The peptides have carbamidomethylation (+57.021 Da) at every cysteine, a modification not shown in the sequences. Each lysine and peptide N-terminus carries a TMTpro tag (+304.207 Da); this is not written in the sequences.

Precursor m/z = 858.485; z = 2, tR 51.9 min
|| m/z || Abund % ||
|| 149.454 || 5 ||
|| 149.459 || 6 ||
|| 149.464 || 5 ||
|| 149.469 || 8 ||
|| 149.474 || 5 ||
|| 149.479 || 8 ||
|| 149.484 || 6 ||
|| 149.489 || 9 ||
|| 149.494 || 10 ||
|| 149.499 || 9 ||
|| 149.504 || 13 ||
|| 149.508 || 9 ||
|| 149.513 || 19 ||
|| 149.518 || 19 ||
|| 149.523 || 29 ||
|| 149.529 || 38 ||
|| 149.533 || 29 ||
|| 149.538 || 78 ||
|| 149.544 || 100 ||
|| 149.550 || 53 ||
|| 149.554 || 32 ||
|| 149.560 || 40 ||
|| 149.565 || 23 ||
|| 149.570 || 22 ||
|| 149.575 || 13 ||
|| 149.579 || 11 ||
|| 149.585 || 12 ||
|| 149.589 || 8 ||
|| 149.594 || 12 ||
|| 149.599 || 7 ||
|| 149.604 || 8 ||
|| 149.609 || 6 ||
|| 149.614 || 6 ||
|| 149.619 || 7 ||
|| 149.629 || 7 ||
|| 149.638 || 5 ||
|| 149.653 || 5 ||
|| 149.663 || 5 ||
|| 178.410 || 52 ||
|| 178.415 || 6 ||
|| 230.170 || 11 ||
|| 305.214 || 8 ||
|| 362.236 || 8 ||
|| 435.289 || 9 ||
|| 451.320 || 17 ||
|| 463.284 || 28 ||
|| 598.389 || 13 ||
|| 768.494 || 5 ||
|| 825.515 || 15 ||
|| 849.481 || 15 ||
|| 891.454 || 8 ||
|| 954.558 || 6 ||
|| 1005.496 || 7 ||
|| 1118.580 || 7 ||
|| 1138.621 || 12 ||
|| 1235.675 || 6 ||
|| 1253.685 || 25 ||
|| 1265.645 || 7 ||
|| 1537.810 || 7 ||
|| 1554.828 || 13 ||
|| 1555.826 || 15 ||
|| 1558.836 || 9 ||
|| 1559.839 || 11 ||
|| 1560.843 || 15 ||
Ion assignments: 451.320 y1 +K | 598.389 y2 +F | 768.494 y4 +GL | 825.515 y5 +G | 954.558 y6 +E | 1253.685 y8 +PW[+15.9949] | 362.236 b1 +G | 463.284 b2 +T | 891.454 b5 +PW[+15.9949]E | 1005.496 b7 +GG | 1118.580 b8 +L | 1265.645 b9 +F | 1138.621 y7-H2O | 1235.675 y8-H2O | 435.289 a2 | 849.481 precursor-H2O++ | 305.214 intact tag
Ranking:
1. GTPW[+15.9949]EGGLFK (more likely than not)
Neutral mass: 1714.955 Da

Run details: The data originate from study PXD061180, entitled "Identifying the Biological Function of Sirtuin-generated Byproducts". The sample is from Homo sapiens. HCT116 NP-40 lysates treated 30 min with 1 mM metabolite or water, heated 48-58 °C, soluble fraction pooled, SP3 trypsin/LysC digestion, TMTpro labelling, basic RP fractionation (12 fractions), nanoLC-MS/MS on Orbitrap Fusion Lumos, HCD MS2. The sample was digested using trypsin. Acquisition details: instrument Orbitrap Fusion Lumos, fragmentation HCD.